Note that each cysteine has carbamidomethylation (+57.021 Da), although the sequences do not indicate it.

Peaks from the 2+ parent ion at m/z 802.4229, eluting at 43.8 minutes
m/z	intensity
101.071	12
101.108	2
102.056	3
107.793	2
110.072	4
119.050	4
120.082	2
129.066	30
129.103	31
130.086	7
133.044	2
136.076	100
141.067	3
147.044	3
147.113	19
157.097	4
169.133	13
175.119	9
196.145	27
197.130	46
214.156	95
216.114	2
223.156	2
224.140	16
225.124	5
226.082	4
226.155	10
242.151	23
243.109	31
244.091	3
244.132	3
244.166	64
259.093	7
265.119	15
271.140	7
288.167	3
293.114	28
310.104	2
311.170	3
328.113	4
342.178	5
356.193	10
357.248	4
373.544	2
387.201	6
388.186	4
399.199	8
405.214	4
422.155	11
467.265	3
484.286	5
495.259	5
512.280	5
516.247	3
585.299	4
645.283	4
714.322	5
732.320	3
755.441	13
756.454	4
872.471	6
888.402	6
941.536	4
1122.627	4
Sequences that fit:
1) QIYEESVGVNQIPK | 99%
Molecular formula: C71H114N18O24
Mass error: +3.7 ppm
Share of listed intensity explained: 72%
Bonds covered: 7 of 13
Observed mass: 1602.831 Da
What each peak is: 101.071 -> a1, 101.108 -> imm. K, 102.056 -> imm. E, 129.103 -> y1-H2O, 130.086 -> y1-NH3, 136.076 -> imm. Y, 147.113 -> y1, 157.097 -> internal VG, 214.156 -> a2, 224.140 -> b2-H2O, 225.124 -> b2-NH3, 226.155 -> y2-H2O, 242.151 -> b2, 243.109 -> internal NQ, 244.166 -> y2, 259.093 -> internal EE, 265.119 -> internal YE-CO, 271.140 -> internal GVN, 293.114 -> internal YE, 342.178 -> internal VNQ, 356.193 -> internal NQI, 357.248 -> y3, 387.201 -> b3-H2O, 388.186 -> b3-NH3, 399.199 -> internal GVNQ, 405.214 -> b3, 422.155 -> internal YEE, 516.247 -> b4-H2O, 645.283 -> b5-H2O, 732.320 -> b6-H2O, 755.441 -> y7, 941.536 -> y9

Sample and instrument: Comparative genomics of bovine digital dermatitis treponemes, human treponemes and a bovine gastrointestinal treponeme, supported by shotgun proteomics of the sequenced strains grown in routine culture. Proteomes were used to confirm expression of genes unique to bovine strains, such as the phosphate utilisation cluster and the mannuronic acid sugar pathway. The sample: material: cell pellet. Proteolysis: trypsin. The mass spectrometer was Q Exactive.